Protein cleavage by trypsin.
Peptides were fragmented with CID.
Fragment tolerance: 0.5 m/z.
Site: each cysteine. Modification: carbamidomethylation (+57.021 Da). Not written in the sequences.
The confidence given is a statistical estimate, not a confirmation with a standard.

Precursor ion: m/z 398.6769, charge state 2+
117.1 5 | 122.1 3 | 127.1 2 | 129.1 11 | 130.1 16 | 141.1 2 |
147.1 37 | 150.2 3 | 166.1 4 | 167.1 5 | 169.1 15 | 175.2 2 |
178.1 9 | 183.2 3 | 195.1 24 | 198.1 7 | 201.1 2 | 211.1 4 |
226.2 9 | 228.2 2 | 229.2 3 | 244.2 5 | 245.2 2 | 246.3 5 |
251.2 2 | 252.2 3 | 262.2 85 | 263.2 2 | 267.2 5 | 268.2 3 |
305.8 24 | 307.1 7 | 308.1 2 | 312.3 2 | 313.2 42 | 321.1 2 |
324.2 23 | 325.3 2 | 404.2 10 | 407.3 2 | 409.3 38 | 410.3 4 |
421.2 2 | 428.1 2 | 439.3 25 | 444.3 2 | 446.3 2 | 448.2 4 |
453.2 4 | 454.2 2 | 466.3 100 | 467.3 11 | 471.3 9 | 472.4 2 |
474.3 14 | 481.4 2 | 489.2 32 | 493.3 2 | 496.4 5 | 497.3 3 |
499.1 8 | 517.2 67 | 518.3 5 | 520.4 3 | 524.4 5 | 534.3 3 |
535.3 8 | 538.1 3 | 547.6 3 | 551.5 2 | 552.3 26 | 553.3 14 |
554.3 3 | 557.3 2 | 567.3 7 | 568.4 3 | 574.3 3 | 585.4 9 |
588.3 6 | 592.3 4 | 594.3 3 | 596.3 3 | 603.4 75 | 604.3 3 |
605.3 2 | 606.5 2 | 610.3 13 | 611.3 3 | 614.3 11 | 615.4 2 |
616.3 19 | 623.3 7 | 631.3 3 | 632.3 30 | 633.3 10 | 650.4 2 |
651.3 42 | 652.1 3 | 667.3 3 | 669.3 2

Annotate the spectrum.
y1-H2O at 129.1; y1-NH3 at 130.1; y1 at 147.1; b2-H2O at 169.1; b3-H2O at 226.2; y2 at 262.2; y6^2+ at 305.8; b4-H2O at 313.2; y3 at 409.3; y3 13C at 410.3; y4-H2O at 448.2; y4 at 466.3; y4 13C at 467.3; b6-H2O at 517.2; b6-H2O 13C at 518.3; b6 at 535.3; y5 at 553.3; y5 13C at 554.3; y6-H2O at 592.3; y6 at 610.3; y6 13C at 611.3; b7-H2O at 632.3; b7-H2O 13C at 633.3

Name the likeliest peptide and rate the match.
EGGSGFDK
P(correct): 99%
Other possibilities: n/a

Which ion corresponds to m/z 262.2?
The peak at m/z 262.2 comes from y2, that is, the last 2 residues (DK), charge 1+.

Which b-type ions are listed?
b6.

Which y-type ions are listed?
y1, y2, y3, y4, y5 and y6.